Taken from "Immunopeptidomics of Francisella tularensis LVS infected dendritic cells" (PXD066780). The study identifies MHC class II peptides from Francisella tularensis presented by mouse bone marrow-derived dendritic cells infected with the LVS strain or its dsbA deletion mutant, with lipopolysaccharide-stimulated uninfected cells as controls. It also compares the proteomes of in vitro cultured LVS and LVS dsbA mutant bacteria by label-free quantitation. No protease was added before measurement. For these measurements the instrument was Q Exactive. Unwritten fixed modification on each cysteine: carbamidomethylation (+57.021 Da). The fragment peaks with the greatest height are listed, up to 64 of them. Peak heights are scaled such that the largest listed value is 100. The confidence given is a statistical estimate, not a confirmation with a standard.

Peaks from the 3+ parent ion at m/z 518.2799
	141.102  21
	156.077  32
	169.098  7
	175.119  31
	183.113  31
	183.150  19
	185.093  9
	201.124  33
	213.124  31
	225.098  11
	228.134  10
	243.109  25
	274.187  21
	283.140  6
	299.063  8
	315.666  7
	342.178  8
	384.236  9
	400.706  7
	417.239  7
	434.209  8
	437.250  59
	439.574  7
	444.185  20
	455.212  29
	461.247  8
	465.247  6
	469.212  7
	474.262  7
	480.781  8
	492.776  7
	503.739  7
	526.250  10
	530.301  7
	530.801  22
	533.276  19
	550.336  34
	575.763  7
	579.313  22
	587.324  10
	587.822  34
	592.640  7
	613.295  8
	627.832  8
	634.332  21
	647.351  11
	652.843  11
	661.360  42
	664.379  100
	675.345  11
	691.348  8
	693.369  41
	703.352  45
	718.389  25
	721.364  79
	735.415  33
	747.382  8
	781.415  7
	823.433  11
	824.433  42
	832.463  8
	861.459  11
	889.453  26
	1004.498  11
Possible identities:
- AGVRYSSPANLYVR, 99%
Monoisotopic mass: 1551.8158 Da | Error: +1.3 ppm | Share of listed intensity explained: 49% | Cleavages seen: 10 of 13 | Order not fixed by the main ion series: A1-V3, Y5-S6
Explained peaks: 664.379 -> y5; 721.364 -> b7; 437.250 -> y3; 703.352 -> b7-H2O; 693.369 -> a7; 550.336 -> y4; 735.415 -> y6; 175.119 -> y1; 889.453 -> b9; 718.389 -> y6-NH3; 141.102 -> internal-PA-CO; 274.187 -> y2; 634.332 -> b6; 647.351 -> y5-NH3; 861.459 -> a9; 228.134 -> b3; 185.093 -> internal-SP; 384.236 -> b4; 832.463 -> y7; 169.098 -> internal-PA; 400.706 -> b8-H2O++; 283.140 -> internal-PAN